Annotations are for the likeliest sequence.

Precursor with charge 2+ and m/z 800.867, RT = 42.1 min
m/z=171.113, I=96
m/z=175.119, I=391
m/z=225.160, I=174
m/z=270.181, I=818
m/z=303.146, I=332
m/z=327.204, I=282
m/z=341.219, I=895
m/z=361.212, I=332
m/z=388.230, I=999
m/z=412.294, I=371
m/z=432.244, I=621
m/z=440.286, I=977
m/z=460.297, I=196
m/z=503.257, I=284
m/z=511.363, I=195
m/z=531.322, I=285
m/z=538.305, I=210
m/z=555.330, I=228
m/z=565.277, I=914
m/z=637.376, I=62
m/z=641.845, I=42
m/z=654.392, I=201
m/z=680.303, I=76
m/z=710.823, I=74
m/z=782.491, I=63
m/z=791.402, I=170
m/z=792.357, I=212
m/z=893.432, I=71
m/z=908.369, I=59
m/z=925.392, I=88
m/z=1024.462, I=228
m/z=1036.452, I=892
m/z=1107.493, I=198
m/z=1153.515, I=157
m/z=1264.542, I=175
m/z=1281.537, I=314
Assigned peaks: 175.119 y1 +R; 565.277 y5; 680.303 y6 +D; 925.392 y8 +NM; 1024.462 y9 +V; 1153.515 y10 +E; 1281.537 y11 +Q; 1036.452 b8; 1107.493 b9 +A; 908.369 y8-NH3; 1264.542 y11-NH3; 710.823 y12-NH3 2+; 303.146 b2-NH3; 792.357 prec-NH3 2+
Candidate: YRQEVNMDAMSTR [0.99]
PTMs: none
Calculated mass: 1599.7134 Da
Backbone bonds with an ion: 8 of 12
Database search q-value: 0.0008
Precursor neutral mass: 1599.719 Da
Stretches of unproven order: Y1-R2, N6-M7, M10-T12

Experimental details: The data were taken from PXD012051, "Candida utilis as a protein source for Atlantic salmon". Biological source: Salmo salar. Sample conditions: material: blood plasma. Proteins were proteolysed with trypsin. Instrument used: Q Exactive.